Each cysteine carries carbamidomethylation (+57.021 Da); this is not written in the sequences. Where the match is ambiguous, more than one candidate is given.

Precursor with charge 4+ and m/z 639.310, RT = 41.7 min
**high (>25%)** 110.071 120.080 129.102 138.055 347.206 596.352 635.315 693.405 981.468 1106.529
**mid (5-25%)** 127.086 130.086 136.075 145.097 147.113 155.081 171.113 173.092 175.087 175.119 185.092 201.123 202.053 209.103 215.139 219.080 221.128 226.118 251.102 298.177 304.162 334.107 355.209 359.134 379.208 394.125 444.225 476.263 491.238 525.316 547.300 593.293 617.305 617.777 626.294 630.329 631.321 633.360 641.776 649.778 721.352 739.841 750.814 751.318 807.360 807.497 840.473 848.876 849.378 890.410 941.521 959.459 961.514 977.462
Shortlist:
1) AMDYDIIHAHDW[+31.9898]LTFPAGIHAK: 30%
2) AM[+31.9898]DYDIIHAHDWLTFPAGIHAK: 5%
The site of the modification is ambiguous.
Neutral mass: 2553.211 Da
Fragment annotation (first sequence): 147.113 y1, 355.209 y3, 525.316 y5, 596.352 y6, 693.405 y7, 347.206 y7^2+, 840.473 y8, 941.521 y9, 641.776 b11^2+, 750.814 b12^2+, 807.360 b13^2+, 129.102 y1-18, 130.086 y1-17, 201.123 y2-17, 848.876 b14-18^2+, 171.113 int. GI, 209.103 int. HA, 215.139 int. LT, 226.118 int. PAG, 379.208 int. AGIH, 394.125 int. DYD, 476.263 int. PAGIH, 547.300 int. PAGIHA, 110.071 H immonium, 120.080 F immonium, 136.075 Y immonium, 751.318 b12^2+ 13C, 849.378 b14-18^2+ 13C

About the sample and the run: Organism: Prevotella intermedia ATCC 25611 = DSM 20706. Conditions of this sample: strain: ATCC 25611; medium: brain-heart infusion and tryptic soy broth with hemin, vitamin K and cysteine; time: 24 h growth. Enzymatic digestion was performed using trypsin. Instrument for these spectra: Orbitrap Fusion Lumos.